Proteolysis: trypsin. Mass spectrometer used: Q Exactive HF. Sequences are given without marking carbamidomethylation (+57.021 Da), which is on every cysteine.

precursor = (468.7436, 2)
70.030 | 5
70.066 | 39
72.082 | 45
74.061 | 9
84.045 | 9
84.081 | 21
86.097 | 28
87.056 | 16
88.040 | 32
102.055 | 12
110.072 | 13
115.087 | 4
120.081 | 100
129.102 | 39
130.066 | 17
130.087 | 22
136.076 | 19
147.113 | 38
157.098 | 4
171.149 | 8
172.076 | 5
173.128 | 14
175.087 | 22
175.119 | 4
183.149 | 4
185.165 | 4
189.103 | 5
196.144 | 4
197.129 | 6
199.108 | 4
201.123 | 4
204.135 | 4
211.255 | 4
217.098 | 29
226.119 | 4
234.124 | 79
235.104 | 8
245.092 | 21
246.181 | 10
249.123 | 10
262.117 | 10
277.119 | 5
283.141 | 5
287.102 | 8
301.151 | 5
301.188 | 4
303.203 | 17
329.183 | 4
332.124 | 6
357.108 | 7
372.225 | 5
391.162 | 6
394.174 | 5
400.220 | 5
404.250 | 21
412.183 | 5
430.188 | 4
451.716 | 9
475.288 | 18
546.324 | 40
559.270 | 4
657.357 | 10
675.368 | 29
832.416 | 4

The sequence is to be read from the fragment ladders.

The precursor is at m/z 468.7436, its charge is 2+, and its neutral mass is 935.473 Da.

Start at 19.018 (water plus a proton) and follow the y series from the C-terminus:
y1 147.113: +128.095 = K
y2 246.181: +99.068 = V
y3 303.203: +57.022 = G
y4 404.250: +101.047 = T
y5 475.288: +71.038 = A
y6 546.324: +71.036 = A
y7 675.368: +129.044 = E
End of the y ladder to MH+: 261.11 = tentatively F + N, order unknown

From the N-terminus, the b series, with one proton (1.007) as its origin:
b2 262.117: +261.110 = tentatively F + N, order unknown
b3 391.162: +129.045 = E

So far the sequence reads {261.110}EAATGVK, with masses in place of the unread parts.

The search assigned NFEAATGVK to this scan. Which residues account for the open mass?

261.110 = NF (calculated 261.111)
Calculated mass 935.471 Da; observed 935.473 Da.

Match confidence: confident
Fragment ions: 147.113 -> y1 | 246.181 -> y2 | 303.203 -> y3 | 404.250 -> y4 | 475.288 -> y5 | 546.324 -> y6 | 675.368 -> y7 | 262.117 -> b2 | 391.162 -> b3 | 129.102 -> y1-H2O | 130.087 -> y1-NH3 | 657.357 -> y7-H2O | 329.183 -> y7-H2O^2+ | 245.092 -> b2-NH3 | 87.056 -> a1 | 234.124 -> a2 | 157.098 -> int. GV | 249.123 -> int. FE-CO | 277.119 -> int. FE | 301.151 -> int. AATG | 72.082 -> immonium V | 74.061 -> immonium T | 84.045 -> immonium E-H2O | 84.081 -> immonium K-NH3 | 102.055 -> immonium E | 120.081 -> immonium F